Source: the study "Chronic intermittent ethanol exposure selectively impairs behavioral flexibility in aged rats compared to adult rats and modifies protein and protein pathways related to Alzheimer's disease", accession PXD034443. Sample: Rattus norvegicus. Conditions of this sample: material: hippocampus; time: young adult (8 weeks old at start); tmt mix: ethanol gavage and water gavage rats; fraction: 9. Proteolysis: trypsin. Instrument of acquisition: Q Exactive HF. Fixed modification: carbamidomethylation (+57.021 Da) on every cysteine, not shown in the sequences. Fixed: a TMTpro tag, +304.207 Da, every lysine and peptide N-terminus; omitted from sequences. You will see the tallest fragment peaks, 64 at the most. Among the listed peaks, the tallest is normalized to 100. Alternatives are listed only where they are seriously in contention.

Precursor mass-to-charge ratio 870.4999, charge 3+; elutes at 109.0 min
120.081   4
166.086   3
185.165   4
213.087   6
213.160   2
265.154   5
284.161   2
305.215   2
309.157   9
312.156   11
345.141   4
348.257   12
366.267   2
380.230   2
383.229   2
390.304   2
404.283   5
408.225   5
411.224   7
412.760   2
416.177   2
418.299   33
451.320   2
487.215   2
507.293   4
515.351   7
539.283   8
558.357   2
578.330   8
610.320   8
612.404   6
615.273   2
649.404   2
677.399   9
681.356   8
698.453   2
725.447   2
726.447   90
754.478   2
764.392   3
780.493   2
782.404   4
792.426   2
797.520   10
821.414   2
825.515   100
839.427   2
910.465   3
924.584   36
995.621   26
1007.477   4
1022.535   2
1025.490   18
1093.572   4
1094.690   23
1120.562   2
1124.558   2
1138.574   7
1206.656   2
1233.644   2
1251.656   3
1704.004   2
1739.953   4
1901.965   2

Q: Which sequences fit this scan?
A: LPPNVVAVPDVVQAATGADILVF
Estimated confidence: 0.99

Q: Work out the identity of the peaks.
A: 120.081 (imm(F)) | 166.086 (y1) | 185.165 (internal-LV-CO) | 213.087 (internal-PD) | 213.160 (internal-LV) | 265.154 (y2) | 305.215 (whole tag) | 309.157 (internal-PPN) | 312.156 (internal-VPD) | 345.141 (internal-TGAD) | 390.304 (a1) | 408.225 (internal-PPNV) | 411.224 (internal-VPDV) | 418.299 (b1) | 507.293 (internal-PPNVV) | 515.351 (b2) | 539.283 (internal-PDVVQ) | 578.330 (internal-PPNVVA) | 610.320 (internal-PDVVQA) | 612.404 (b3) | 698.453 (a4) | 726.447 (b4) | 797.520 (a5) | 825.515 (b5) | 924.584 (b6) | 995.621 (b7) | 1094.690 (b8) | 1704.004 (b14)

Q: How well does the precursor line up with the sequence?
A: Calculated m/z 870.5006 implies an error of -0.8 ppm.

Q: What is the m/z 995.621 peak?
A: At m/z 995.621 the ion is b7, which denotes the first 7 residues (LPPNVVA), charge 1+.